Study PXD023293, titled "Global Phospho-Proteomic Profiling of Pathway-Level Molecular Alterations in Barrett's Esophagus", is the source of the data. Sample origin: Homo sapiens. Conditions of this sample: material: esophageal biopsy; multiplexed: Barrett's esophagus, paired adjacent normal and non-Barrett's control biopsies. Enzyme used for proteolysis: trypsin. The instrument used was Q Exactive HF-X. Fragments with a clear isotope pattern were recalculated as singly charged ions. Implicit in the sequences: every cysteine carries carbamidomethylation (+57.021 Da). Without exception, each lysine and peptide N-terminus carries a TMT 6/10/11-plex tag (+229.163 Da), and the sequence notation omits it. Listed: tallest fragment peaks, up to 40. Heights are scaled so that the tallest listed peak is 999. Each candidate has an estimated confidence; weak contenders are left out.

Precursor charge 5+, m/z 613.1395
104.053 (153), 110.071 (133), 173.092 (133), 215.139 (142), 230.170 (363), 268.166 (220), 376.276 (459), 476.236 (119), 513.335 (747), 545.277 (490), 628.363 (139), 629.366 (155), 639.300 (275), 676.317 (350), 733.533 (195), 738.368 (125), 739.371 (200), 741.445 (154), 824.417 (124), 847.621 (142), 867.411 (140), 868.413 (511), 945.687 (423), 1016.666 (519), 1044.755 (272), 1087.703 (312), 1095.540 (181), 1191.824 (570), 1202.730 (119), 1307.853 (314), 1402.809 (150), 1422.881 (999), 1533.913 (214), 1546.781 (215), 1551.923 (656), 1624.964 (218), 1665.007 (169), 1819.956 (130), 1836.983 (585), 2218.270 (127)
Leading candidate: DAEMPATEKDLAEDAPWKK
Match confidence: confident, 99%
Modifications: only the fixed ones
Theoretical neutral mass: 3060.6613 Da
Matched intensity: 30%
Bonds covered: 10 of 18
Species: Homo sapiens
Precursor neutral mass: 3060.661 Da
Stretches of unproven order: D1-E3, P5-A6, T7-D10, A12-E13, P16-W17
Annotated peaks: 376.276 (y1), 733.533 (y2), 1016.666 (y4), 1087.703 (y5), 1202.730 (y6), 1402.809 (y8), 2218.270 (y13), 545.277 (b3), 676.317 (b4), 1546.781 (b10), 104.053 (imm. M), 230.170 (whole tag)